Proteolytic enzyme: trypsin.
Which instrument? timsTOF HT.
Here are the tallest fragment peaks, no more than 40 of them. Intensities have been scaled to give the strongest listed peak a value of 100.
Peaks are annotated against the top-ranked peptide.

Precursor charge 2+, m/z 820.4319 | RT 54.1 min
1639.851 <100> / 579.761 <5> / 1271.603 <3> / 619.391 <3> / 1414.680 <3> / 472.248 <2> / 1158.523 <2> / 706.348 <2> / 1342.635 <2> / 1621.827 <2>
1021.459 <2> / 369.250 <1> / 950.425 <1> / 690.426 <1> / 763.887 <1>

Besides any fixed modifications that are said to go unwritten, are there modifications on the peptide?
No, none.

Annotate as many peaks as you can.
y(4) 472.248
y(6) +AY 706.348
y(8) +DE 950.425
y(9) +A 1021.459
y(10) +H 1158.523
y(10) 2+ 579.761
y(11) +L 1271.603
y(12) +A 1342.635
y(14) 2+ +LA 763.887
b(4) 369.250
b(6) +LH 619.391
b(7) +A 690.426
precursor 1639.851

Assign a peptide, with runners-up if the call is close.
LLAALHADEAYPAER (99%)

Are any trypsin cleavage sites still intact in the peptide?
Zero.